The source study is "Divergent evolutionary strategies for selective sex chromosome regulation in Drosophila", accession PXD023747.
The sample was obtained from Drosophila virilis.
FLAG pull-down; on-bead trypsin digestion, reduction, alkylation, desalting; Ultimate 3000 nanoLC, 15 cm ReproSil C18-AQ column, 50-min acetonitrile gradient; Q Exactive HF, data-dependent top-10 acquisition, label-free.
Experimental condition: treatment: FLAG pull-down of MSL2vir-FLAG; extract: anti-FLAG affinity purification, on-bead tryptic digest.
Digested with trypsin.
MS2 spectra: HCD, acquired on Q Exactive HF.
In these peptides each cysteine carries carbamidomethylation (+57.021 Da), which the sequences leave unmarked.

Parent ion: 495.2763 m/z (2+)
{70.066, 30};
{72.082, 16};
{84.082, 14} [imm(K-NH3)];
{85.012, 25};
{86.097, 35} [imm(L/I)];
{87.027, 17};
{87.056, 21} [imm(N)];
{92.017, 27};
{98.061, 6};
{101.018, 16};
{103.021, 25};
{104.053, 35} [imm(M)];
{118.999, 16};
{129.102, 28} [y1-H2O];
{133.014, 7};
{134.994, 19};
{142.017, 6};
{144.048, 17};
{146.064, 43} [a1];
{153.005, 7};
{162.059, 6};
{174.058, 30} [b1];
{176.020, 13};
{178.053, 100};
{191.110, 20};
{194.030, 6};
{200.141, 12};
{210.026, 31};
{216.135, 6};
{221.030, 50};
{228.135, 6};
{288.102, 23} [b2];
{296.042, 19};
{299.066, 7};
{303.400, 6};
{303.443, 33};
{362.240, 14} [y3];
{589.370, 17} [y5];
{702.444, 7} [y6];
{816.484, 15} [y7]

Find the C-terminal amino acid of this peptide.
K, that is, lysine.

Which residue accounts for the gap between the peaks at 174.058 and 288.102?
Gap of 114.044 observed, consistent with residue mass 114.043 for asparagine (N).

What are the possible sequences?
1) [Acetyl]-MNLNISKK (prob. 0.98)